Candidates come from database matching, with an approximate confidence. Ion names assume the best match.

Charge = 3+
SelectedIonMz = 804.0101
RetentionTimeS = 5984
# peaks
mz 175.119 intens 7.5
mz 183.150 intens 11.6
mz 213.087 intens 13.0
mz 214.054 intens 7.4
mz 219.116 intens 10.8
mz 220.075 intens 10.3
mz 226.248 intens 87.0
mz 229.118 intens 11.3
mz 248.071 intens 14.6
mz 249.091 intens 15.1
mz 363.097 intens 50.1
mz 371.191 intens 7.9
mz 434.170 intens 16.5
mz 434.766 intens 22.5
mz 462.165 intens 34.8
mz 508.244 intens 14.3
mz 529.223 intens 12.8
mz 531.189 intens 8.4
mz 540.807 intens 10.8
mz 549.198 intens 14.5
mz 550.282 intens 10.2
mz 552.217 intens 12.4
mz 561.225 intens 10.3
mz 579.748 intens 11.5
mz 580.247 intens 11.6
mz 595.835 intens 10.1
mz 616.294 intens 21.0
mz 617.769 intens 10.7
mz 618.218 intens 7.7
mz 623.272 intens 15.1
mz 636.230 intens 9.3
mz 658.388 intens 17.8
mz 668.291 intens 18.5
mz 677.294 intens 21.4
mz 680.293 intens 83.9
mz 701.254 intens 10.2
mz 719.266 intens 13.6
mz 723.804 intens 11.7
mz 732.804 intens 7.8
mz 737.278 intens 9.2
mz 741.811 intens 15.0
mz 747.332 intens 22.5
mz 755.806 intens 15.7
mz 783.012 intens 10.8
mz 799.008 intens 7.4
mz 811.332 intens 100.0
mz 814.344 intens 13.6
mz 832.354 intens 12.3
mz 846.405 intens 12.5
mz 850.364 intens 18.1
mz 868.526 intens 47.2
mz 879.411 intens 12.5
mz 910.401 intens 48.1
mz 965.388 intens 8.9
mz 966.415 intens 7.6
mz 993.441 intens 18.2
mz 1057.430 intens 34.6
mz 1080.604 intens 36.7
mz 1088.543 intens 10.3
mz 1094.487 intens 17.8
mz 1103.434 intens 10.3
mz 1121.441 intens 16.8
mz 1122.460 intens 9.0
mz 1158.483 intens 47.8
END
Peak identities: 508.244 y4+, 623.272 y5+, 680.293 y6+, 811.332 y7+, 910.401 y8+, 1057.430 y9+, 529.223 y9++, 1158.483 y10+, 579.748 y10++, 248.071 b2+, 363.097 b3+, 462.165 b4+, 549.198 b5+, 636.230 b6+, 737.278 b7+, 850.364 b8+, 965.388 b9+, 616.294 y6-CH4SO+, 747.332 y7-CH4SO+, 846.405 y8-CH4SO+, 993.441 y9-CH4SO+, 1094.487 y10-CH4SO+, 966.415 y18-NH3++, 531.189 b5-H2O+, 618.218 b6-H2O+, 719.266 b7-H2O+, 832.354 b8-H2O+, 1121.441 b11-H2O+, 220.075 a2+, 434.170 a4+, 229.118 internal-ID, 249.091 internal-TM(+15.99), 580.247 y10++ M+1
Call: C(+57.02)SDVSSTIDSSLTM(+15.99)VMGDDM(+15.99)VK, 99%
Formula: C94H160N24O41S4
Theoretical neutral mass: 2409.0056 Da
Precursor mass error: +1.2 ppm
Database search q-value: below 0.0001
Order taken from the database: C1-S2, S10-L12, D19-K22

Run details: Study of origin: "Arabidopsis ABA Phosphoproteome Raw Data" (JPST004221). The sample was taken from Arabidopsis thaliana. Recorded for this sample: strain: Col-0; genotype: wild type; material: shoot; treatment: abscisic acid (ABA); dose: 50 µM; time: 90 min; extract: phosphopeptide enrichment (HAMMOC). The protease here was trypsin. Setup: Q Exactive, HCD.